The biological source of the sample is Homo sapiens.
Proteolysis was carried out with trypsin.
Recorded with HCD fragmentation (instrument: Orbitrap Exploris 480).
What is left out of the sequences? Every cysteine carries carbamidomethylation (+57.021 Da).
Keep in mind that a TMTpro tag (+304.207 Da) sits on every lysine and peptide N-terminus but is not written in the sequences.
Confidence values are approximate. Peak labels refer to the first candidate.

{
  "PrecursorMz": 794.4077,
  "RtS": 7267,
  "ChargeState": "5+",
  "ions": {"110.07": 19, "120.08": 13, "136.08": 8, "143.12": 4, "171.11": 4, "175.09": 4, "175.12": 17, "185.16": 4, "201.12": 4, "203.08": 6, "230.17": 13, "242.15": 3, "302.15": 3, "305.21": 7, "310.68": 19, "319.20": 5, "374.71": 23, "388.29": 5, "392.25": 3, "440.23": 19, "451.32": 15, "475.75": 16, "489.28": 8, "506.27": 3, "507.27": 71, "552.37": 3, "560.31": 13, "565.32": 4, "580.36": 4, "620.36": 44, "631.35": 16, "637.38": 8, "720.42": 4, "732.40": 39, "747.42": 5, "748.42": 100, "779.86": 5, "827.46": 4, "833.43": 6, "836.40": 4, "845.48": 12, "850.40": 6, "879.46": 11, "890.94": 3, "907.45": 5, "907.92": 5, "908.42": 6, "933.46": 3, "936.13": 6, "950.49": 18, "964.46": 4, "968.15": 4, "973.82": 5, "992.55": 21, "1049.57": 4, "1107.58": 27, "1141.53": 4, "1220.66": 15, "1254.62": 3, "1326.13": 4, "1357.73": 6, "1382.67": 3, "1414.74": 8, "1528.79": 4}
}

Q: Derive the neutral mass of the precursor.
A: 3967.002 Da [(m/z − 1.00728) × 5].

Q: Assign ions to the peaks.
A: 110.07 -> Imm-H | 120.08 -> Imm-F | 143.12 -> AV-CO internal | 171.11 -> AV internal | 175.09 -> MA-CO internal | 175.12 -> y1 | 201.12 -> LS internal | 203.08 -> MA internal | 242.15 -> LQ internal | 302.15 -> MAV internal | 305.21 -> whole tag | 392.25 -> b1 | 489.28 -> y4 | 507.27 -> b2 | 560.31 -> y5 | 620.36 -> b3 | 631.35 -> y6 | 720.42 -> a4 | 732.40 -> y7 | 748.42 -> b4 | 833.43 -> y15²⁺ | 845.48 -> y8 | 879.46 -> b5 | 890.94 -> y16²⁺ | 933.46 -> b6-NH3 | 936.13 -> y22³⁺ | 950.49 -> b6 | 973.82 -> y23³⁺ | 992.55 -> y9 | 1049.57 -> b7 | 1107.58 -> y10 | 1220.66 -> y11 | 1357.73 -> y12 | 1414.74 -> y13 | 1528.79 -> y14

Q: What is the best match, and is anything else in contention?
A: SDLQMAVLSFEKDDDHNGHIDFITAASNLR - 99%